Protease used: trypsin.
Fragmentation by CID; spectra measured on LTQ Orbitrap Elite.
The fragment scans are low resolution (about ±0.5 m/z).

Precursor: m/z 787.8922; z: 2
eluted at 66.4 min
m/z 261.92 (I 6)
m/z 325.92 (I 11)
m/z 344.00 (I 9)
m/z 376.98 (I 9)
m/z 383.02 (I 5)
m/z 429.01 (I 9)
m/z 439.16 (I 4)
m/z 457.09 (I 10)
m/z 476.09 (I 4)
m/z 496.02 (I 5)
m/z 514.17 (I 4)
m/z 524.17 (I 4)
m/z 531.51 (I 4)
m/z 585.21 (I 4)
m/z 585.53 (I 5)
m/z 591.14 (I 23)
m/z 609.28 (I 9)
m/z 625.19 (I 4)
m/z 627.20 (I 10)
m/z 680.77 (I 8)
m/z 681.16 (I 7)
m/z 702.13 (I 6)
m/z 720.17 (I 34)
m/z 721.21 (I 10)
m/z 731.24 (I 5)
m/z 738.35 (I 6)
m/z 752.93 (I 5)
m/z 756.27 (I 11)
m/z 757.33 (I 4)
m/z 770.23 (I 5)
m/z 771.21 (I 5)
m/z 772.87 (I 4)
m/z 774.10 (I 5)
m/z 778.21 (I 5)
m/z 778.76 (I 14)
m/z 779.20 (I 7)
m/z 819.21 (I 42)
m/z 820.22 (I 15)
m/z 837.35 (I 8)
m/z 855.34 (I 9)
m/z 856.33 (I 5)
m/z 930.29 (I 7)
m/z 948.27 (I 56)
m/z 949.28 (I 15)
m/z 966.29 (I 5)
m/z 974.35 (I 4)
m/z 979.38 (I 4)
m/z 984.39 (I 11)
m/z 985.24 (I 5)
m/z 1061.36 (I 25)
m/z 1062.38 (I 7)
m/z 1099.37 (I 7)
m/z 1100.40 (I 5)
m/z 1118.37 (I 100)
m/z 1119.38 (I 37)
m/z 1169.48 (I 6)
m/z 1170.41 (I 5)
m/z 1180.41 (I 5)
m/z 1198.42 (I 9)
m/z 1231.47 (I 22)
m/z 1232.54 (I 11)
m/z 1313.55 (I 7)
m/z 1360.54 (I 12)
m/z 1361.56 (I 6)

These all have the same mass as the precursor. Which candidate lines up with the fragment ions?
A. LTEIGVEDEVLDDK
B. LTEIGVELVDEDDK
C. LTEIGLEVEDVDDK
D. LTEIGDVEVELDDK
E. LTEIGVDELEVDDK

Option C: LTEIGLEVEDVDDK.

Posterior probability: 0.99
Interpreted peaks:
- y2, 261.92
- b3-H2O, 325.92
- b3, 344.00
- y3, 376.98
- b4-H2O, 439.16
- b4, 457.09
- y4, 476.09
- b5, 514.17
- y5, 591.14
- b6-H2O, 609.28
- b6, 627.20
- y12++, 680.77
- y6-H2O, 702.13
- y6, 720.17
- y6 isotope, 721.21
- y13++, 731.24
- b7-H2O, 738.35
- b7, 756.27
- b7 isotope, 757.33
- prec-H2O++, 778.76
- y7, 819.21
- y7 isotope, 820.22
- b8-H2O, 837.35
- b8, 855.34
- b8 isotope, 856.33
- y8-H2O, 930.29
- y8, 948.27
- y8 isotope, 949.28
- b9-H2O, 966.29
- b9, 984.39
- b9 isotope, 985.24
- y9, 1061.36
- y9 isotope, 1062.38
- b10, 1099.37
- y10, 1118.37
- y10 isotope, 1119.38
- b11-H2O, 1180.41
- b11, 1198.42
- y11, 1231.47
- y11 isotope, 1232.54
- b12, 1313.55
- y12, 1360.54
- y12 isotope, 1361.56